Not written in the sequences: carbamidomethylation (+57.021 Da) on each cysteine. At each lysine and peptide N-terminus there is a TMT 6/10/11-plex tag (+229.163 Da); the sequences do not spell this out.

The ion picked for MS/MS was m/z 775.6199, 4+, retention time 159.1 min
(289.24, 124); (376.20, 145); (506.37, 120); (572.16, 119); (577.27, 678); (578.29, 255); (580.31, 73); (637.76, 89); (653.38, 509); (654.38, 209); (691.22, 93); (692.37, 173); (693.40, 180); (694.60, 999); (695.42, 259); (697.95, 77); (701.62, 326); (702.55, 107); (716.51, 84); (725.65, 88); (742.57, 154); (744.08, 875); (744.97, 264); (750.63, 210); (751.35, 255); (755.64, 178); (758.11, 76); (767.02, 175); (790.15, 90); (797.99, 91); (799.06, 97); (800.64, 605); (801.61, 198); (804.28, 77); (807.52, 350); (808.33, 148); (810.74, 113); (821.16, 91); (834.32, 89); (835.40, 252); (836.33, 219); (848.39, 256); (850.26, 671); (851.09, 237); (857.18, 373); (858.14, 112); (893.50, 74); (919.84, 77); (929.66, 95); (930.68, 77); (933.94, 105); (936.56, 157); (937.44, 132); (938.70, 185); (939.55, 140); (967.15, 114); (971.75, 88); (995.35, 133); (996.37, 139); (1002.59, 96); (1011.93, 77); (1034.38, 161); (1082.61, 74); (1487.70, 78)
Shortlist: {"YLFPGECQYVLVQDYCGSNPGTFR": 0.99}
Modifications: only the fixed ones
Formula: C137[13C]4H204N33[15N]O41S2
Monoisotopic mass: 3098.4469 Da
Precursor error: +1.2 ppm
Protein match: von Willebrand factor (VWF, P04275)
Taxon: Homo sapiens
Observed mass: 3098.450 Da
Order not fixed by the main ion series: Y1-L2, P4-E6, Q13-D14, G17-S18, P20-R24
Fragment assignments:
| m/z | ion |
|---|---|
| 289.24 | y5++ |
| 506.37 | b2+ |
| 577.27 | y5+ |
| 578.29 | y5+ iso1 |
| 653.38 | b3+ |
| 654.38 | b3+ iso1 |
| 691.22 | y6+ |
| 692.37 | y12-H2O++ |
| 694.60 | b9++ |
| 701.62 | y12++ |
| 744.08 | b10++ |
| 800.64 | b11++ |
| 807.52 | y14++ or b5+ |
| 835.40 | y8+ |
| 850.26 | b12++ |
| 857.18 | y15++ |
| 929.66 | y16-H2O++ |
| 936.56 | b6+ |
| 938.70 | y16++ |
| 971.75 | b14++ |
| 995.35 | y9+ |
| 1002.59 | y17++ |
| 1082.61 | y18++ |

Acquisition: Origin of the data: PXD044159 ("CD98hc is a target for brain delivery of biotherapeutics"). The sample was obtained from Homo sapiens. Proteins were cut into peptides with trypsin. Instrument: Orbitrap Fusion (fragmentation by CID). Expect fragment mass errors of up to 0.5 m/z.